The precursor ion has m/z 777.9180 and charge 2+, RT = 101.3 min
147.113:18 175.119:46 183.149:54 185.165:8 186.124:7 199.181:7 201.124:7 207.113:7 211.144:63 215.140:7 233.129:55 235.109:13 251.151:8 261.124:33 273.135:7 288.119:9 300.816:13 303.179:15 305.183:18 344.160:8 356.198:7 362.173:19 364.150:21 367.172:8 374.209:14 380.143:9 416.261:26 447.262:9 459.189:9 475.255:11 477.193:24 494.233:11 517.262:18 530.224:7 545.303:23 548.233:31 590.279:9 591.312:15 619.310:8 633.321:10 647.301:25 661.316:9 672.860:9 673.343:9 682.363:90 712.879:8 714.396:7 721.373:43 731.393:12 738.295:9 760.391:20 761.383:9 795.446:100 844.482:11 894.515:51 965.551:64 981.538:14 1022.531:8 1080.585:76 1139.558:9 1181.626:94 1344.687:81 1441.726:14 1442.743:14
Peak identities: 175.119 [y1] | 183.149 [a2] | 211.144 [b2] | 233.129 [internal PY-CO] | 251.151 [internal LH] | 261.124 [internal PY] | 288.119 [internal TDA] | 303.179 [y2] | 344.160 [internal PYT-H2O] | 356.198 [b3-H2O] | 362.173 [internal PYT] | 374.209 [b3] | 380.143 [internal YTD] | 416.261 [y3] | 447.262 [a4] | 475.255 [b4] | 545.303 [y4] | 548.233 [internal PYTDA] | 590.279 [b5] | 591.312 [y10++] | 633.321 [a6] | 647.301 [internal PYTDAV] | 661.316 [b6] | 672.860 [y11++] | 682.363 [y5] | 721.373 [y12++] | 760.391 [b7] | 795.446 [y6] | 894.515 [y7] | 965.551 [y8] | 1080.585 [y9] | 1139.558 [b10] | 1181.626 [y10] | 1344.687 [y11] | 1441.726 [y12]
Leading candidate: LPYTDAVLHEIQR (high, 99%)
Mods: none | Chemical formula: C70H111N19O21 | Mass error: +0.8 ppm | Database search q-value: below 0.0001 | Order not fixed by the main ion series: none

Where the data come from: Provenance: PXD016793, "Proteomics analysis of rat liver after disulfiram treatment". The sample was sourced from Rattus norvegicus. Recorded for this sample: strain: Sprague-Dawley; material: liver; treatment: none (standard diet alone); dose: 0 mg/kg body weight; medium: standard diet; time: 12 weeks. Digestion protease: trypsin. Instrument: Q Exactive (fragmentation by HCD).